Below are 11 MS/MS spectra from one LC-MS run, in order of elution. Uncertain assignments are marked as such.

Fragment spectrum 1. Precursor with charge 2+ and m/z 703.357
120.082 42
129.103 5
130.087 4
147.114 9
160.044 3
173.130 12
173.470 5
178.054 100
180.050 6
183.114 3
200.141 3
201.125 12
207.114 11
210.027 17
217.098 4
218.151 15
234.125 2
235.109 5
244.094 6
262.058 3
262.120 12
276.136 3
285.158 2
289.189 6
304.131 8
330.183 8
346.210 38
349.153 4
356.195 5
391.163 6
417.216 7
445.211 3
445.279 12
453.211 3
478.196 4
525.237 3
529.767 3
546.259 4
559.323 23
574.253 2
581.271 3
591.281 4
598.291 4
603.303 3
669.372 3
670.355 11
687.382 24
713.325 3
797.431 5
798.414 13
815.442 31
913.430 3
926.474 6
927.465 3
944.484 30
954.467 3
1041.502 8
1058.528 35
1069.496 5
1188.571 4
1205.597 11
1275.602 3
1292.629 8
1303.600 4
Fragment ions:
y1: 147.114
y2: 218.151
y3: 289.189
y4: 346.210
y5: 445.279
y6: 559.323
y7: 687.382
y8: 815.442
y9: 944.484
y10: 1058.528
y10++: 529.767
y11: 1205.597
y11++: 603.303
y12: 1292.629
b2: 201.125
b5: 591.281
b11: 1188.571
y1-H2O: 129.103
y1-NH3: 130.087
y2-H2O: 200.141
y7-NH3: 670.355
y8-NH3: 798.414
y9-H2O: 926.474
y9-NH3: 927.465
y10-NH3: 1041.502
y12-NH3: 1275.602
b2-H2O: 183.114
b3-H2O: 330.183
b4-NH3: 445.211
b5-NH3: 574.253
a2: 173.130
internal SF-CO: 207.114
internal SF-H2O: 217.098
internal FN-CO: 234.125
internal SF: 235.109
internal NE: 244.094
internal FN: 262.120
internal SFN: 349.153
internal FNE: 391.163
internal SFNE: 478.196
immonium F: 120.082
Peptide: LSFNEQQNVGAAK (99%)
Elemental formula: C60H96N18O21
Cleavage: one end was not made by the enzyme

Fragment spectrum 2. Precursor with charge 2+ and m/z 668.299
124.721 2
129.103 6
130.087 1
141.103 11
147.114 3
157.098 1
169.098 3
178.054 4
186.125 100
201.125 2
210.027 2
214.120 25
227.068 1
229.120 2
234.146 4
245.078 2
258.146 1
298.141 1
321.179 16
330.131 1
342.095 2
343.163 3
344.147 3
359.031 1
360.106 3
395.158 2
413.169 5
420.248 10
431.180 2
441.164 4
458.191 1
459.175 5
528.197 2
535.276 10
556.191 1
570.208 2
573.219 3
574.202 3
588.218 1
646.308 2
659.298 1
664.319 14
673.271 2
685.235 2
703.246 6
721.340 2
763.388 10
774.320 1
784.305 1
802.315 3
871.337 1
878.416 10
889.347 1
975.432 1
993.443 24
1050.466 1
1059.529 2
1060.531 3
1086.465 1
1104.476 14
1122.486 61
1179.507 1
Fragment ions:
y1: 147.114
y2: 234.146
y3: 321.179
y4: 420.248
y5: 535.276
y6: 664.319
y7: 763.388
y8: 878.416
y9: 993.443
y10: 1122.486
b2: 214.120
b3: 343.163
b4: 458.191
b5: 573.219
y1-H2O: 129.103
y1-NH3: 130.087
y6-H2O: 646.308
y9-H2O: 975.432
y10-H2O: 1104.476
a2: 186.125
parent-H2O++: 659.298
internal VE-CO: 201.125
internal ED-H2O: 227.068
internal VE: 229.120
internal ED: 245.078
internal DDV: 330.131
internal EDD-H2O: 342.095
internal VED: 344.147
internal EDD: 360.106
internal EDVS: 431.180
internal VEDD: 459.175
Peptide: (cam)-GVEDDVEDVSSK (35%)

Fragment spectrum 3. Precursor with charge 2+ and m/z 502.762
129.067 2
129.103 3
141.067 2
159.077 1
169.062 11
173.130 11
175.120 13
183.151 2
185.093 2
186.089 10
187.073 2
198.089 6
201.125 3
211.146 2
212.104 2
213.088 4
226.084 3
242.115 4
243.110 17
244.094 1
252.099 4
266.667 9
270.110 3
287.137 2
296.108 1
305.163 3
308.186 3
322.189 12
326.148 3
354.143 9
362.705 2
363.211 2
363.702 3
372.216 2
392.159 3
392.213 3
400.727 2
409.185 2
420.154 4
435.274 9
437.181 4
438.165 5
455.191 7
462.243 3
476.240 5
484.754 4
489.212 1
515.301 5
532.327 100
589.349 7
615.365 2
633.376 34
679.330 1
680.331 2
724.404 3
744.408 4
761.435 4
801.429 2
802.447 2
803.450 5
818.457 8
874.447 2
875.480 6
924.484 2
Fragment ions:
y1: 175.120
y2: 322.189
y3: 435.274
y4: 532.327
y4++: 266.667
y5: 633.376
y6: 761.435
y7: 818.457
y8: 875.480
b2: 187.073
b3: 244.094
y2-NH3: 305.163
y4-NH3: 515.301
y5-H2O: 615.365
y5-H2O++: 308.186
y6-NH3: 744.408
y6-H2O++: 372.216
y7-NH3: 801.429
y7-H2O++: 400.727
b2-H2O: 169.062
b3-H2O: 226.084
b4-H2O: 354.143
b5-H2O: 455.191
a2: 159.077
internal PL-CO: 183.151
internal GQ: 186.089
internal PL: 211.146
internal GGQ: 243.110
internal GQT: 287.137
Peptide: EGGQTPLFR (99%)
Elemental formula: C44H69N13O14
Cleavage: one end was not made by the enzyme

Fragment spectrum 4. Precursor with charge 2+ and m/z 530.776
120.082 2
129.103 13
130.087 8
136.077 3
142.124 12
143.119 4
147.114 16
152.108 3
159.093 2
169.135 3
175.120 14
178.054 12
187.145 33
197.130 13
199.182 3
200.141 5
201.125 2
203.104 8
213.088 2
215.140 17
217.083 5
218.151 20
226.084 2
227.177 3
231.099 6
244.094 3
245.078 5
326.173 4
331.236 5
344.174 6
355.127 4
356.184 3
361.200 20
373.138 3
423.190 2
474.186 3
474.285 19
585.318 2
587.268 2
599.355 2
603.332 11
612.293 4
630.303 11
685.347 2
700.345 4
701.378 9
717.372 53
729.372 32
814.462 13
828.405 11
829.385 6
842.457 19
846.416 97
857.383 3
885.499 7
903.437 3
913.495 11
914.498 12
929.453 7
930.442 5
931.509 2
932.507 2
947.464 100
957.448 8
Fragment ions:
y1: 175.120
y2: 361.200
y3: 474.285
y4: 603.332
y5: 717.372
y6: 846.416
y7: 947.464
b2: 215.140
b5: 587.268
y2-NH3: 344.174
y4-H2O: 585.318
y6-H2O: 828.405
y6-NH3: 829.385
y7-H2O: 929.453
y7-NH3: 930.442
b2-H2O: 197.130
b3-H2O: 326.173
a2: 187.145
internal TE-CO: 203.104
internal TE-H2O: 213.088
internal EN-H2O: 226.084
internal TE: 231.099
internal EN: 244.094
internal ENE-H2O: 355.127
internal ENE: 373.138
internal TENE: 474.186
immonium W: 159.093
Peptide: ITENEIWR (99%)
Elemental formula: C47H73N13O15
Cleavage: one end was not made by the enzyme

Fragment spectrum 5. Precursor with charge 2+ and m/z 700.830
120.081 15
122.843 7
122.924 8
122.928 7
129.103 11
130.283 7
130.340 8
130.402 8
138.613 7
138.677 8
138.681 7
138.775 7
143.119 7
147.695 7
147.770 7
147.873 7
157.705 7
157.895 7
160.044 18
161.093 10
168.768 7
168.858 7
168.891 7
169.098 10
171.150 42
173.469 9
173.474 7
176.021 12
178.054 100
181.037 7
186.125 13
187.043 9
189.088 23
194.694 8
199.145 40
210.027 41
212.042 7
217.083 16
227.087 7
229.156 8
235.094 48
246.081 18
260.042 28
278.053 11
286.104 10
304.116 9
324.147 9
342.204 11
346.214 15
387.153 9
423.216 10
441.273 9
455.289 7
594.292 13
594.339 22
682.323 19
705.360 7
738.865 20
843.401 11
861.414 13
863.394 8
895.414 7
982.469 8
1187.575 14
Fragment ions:
y2: 235.094
b2: 199.145
b3: 346.214
b7: 705.360
y2-H2O: 217.083
y3-H2O: 304.116
b9-H2O: 861.414
a2: 171.150
immonium F: 120.081
Peptide: VVFASNSSSVTSTD (70%)

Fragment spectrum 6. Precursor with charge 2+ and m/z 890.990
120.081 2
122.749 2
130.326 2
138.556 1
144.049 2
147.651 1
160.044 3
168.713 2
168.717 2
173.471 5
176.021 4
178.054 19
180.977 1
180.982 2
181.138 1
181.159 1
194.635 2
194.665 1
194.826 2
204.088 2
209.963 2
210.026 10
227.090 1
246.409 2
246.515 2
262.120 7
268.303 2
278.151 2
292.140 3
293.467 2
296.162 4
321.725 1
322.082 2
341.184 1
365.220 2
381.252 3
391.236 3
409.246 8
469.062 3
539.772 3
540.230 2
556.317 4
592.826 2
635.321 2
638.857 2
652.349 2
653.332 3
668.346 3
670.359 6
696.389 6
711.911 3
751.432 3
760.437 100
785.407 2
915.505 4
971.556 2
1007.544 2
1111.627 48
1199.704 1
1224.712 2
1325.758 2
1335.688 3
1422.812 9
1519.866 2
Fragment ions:
y10: 915.505
y12: 1111.627
y12++: 556.317
y13: 1224.712
y14: 1325.758
y15: 1422.812
y15++: 711.911
y16: 1519.866
y16++: 760.437
b2: 262.120
b6: 670.359
y16-H2O++: 751.432
b6-H2O: 652.349
b6-NH3: 653.332
internal PPT-H2O: 278.151
internal PPT: 296.162
internal PPTI: 409.246
immonium F: 120.081
Peptide: FNPPTIPVGGAATGTRPK (90%)
Elemental formula: C80H129N23O23
Cleavage: one end was not made by the enzyme

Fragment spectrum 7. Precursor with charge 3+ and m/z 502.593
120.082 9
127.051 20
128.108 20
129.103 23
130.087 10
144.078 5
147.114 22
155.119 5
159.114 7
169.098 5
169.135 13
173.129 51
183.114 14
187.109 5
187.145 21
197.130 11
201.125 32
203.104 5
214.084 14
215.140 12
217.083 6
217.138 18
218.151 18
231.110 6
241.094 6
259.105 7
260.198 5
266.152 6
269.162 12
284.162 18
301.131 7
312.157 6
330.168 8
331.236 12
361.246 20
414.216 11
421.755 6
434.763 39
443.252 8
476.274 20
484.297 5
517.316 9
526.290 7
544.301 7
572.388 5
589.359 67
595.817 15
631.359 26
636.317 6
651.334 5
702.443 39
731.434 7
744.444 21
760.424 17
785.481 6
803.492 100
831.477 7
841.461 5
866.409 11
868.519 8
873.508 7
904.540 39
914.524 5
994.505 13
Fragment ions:
y2: 269.162
y5: 636.317
y7: 866.409
y8: 994.505
y10++: 595.817
b2: 187.109
y3-H2O: 414.216
y11-H2O++: 651.334
b2-H2O: 169.098
a2: 159.114
immonium F: 120.082
Peptide: VSEPVKTEFGYHL (90%)
Elemental formula: C70H104N16O21
Cleavage: one end was not made by the enzyme

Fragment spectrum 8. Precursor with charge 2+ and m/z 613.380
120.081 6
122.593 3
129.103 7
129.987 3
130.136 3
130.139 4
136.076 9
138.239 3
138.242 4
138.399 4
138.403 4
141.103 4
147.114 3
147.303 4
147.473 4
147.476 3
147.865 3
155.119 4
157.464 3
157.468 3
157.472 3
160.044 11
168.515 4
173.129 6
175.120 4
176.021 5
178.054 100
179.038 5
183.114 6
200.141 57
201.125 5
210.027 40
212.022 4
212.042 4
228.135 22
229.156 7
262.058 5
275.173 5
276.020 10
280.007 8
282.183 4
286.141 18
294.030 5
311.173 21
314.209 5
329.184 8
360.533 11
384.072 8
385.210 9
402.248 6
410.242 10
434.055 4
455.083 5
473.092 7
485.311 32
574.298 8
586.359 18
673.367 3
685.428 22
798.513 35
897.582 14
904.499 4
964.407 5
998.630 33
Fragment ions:
y1: 147.114
y3: 275.173
y5: 485.311
y6: 586.359
y7: 685.428
y8: 798.513
y9: 897.582
y10: 998.630
b2: 228.135
b3: 329.184
y1-H2O: 129.103
b3-H2O: 311.173
b4-H2O: 410.242
a2: 200.141
internal TV-CO: 173.129
internal TV-H2O: 183.114
internal TV: 201.125
internal PIA: 282.183
internal ITV: 314.209
Peptide: NITVIVTPIAGK (99%)
Elemental formula: C56H100N14O16
Cleavage: one end was not made by the enzyme

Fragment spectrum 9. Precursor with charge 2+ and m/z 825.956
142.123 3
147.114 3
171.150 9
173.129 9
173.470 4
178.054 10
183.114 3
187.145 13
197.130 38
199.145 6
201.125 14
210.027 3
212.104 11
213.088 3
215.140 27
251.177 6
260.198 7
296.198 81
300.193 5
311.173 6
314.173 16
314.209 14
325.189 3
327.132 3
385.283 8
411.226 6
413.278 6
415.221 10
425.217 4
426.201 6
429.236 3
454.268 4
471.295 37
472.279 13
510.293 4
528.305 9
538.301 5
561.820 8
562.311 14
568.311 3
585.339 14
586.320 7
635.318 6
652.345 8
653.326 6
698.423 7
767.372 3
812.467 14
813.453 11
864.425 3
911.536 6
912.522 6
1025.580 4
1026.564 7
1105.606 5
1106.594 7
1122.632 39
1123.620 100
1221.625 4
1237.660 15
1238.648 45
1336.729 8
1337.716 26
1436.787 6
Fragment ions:
y1: 147.114
y2: 260.198
y4: 471.295
y5: 585.339
y6: 698.423
y7: 812.467
y8: 911.536
y9: 1026.564
y10: 1123.620
y10++: 562.311
y11: 1238.648
y12: 1337.716
y13: 1436.787
b2: 215.140
b3: 314.209
b4: 413.278
b5: 528.305
y4-NH3: 454.268
y5-NH3: 568.311
y10-NH3: 1106.594
y11-NH3: 1221.625
b2-H2O: 197.130
b3-H2O: 296.198
b5-H2O: 510.293
a2: 187.145
a4: 385.283
internal VV-CO: 171.150
internal TV-CO: 173.129
internal TV-H2O: 183.114
internal VV: 199.145
internal TV: 201.125
internal NP: 212.104
internal DP: 213.088
internal TVV: 300.193
internal VVD: 314.173
internal LNP: 325.189
internal VVDP: 411.226
internal TVVD: 415.221
internal PN(deam)VN: 426.201
internal PN(deam)VNLN: 653.326
Peptide: ITVVDPN(deam)VNLNPNLK (75%); alternatively ITVVDPNVN(deam)LNPNLK (20%)
The doubt is over which residue is modified.

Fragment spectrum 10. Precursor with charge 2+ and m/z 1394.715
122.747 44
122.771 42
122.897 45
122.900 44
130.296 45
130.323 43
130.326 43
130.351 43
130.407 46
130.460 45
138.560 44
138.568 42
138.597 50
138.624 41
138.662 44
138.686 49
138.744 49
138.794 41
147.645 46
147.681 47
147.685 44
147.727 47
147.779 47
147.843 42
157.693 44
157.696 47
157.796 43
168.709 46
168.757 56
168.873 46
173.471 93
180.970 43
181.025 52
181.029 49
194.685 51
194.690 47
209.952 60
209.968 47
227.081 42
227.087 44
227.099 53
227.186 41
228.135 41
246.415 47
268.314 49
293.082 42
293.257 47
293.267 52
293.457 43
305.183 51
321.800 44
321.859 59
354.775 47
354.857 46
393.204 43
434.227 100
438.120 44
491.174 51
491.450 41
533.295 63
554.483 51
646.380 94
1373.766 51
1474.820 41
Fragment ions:
y3: 305.183
y4: 434.227
y5: 533.295
y6: 646.380
y14: 1373.766
y15: 1474.820
b2: 228.135
Peptide: QVIDQDSATGDALTGATASNIILVETGK (90%)
Elemental formula: C117H198N32O46
Cleavage: one end was not made by the enzyme

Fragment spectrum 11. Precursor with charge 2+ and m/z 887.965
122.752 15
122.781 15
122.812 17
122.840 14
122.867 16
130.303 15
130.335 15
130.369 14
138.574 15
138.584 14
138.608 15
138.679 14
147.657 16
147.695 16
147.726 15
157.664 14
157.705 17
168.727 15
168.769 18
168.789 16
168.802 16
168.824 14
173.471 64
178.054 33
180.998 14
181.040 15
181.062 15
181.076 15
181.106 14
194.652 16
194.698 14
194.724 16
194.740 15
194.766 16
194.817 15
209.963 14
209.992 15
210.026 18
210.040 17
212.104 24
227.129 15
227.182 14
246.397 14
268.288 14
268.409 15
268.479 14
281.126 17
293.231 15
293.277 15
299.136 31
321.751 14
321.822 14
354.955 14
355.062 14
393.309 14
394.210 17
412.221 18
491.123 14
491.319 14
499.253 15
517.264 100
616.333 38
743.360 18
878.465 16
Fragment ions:
y5: 517.264
y6: 616.333
y5-H2O: 499.253
b8-H2O: 743.360
Peptide: ISSTDGSLIWVVPNSLS (60%)

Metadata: Sampled organism(s): Candidatus Kuenenia stuttgartensis. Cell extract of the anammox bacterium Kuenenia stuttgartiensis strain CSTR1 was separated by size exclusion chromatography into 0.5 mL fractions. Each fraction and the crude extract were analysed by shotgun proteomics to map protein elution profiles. French press lysis, SEC (Superdex 200, 100 mM ammonium bicarbonate), GAPDH internal standard, DTT/IAA, trypsin digestion, C18 desalting, nano-LC-MS/MS on Orbitrap Fusion, 60 min gradient. Experimental condition: run type: fraction series; strain: CSTR1; material: cell extract; extract: size exclusion fraction F4 (0.5 mL); fraction: F4. For digestion, trypsin was used. Acquisition: HCD on Orbitrap Fusion.